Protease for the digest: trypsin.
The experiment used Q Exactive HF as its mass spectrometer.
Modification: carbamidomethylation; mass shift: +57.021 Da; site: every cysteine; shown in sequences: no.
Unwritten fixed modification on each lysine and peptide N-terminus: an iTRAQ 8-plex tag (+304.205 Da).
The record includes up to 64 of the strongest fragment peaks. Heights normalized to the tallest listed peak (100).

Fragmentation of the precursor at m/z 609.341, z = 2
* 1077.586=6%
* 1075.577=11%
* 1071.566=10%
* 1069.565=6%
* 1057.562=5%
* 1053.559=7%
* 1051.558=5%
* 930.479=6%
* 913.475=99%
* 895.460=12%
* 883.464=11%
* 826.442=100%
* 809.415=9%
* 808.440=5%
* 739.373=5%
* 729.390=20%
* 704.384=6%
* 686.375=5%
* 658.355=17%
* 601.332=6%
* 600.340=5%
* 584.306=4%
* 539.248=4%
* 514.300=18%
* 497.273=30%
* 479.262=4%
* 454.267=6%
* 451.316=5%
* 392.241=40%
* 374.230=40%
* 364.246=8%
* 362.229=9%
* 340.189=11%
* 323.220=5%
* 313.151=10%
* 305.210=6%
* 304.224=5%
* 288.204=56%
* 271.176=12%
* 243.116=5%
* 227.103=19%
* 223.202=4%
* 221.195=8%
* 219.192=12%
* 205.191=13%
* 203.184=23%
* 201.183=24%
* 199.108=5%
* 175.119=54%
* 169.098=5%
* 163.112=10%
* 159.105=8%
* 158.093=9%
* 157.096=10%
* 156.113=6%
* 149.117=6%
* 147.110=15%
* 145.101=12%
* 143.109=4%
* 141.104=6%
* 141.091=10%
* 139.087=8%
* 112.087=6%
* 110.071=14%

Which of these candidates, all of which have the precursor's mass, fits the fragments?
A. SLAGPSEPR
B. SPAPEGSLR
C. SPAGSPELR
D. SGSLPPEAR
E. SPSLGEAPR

Option: C; peptide: SPAGSPELR. Totals of matched b and y ions: 3 for A, 7 for B, 10 for C, 3 for D and 4 for E.

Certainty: 99%
Peak labels:
mz,ion
175.12,y1
288.20,y2
514.30,y4
601.33,y5
658.36,y6
729.39,y7
826.44,y8
392.24,b1
704.38,b5
930.48,b7
158.09,y1-NH3
271.18,y2-NH3
497.27,y4-NH3
584.31,y5-NH3
808.44,y8-H2O
809.42,y8-NH3
686.38,b5-H2O
364.25,a1
600.34,prec-H2O++
141.10,int(PA-CO)
169.10,int(PA)
199.11,int(PE-CO)
227.10,int(PE)
313.15,int(PAGS)
340.19,int(PEL)
539.25,int(PAGSPE)
112.09,imm(R-NH3)
305.21,cleaved tag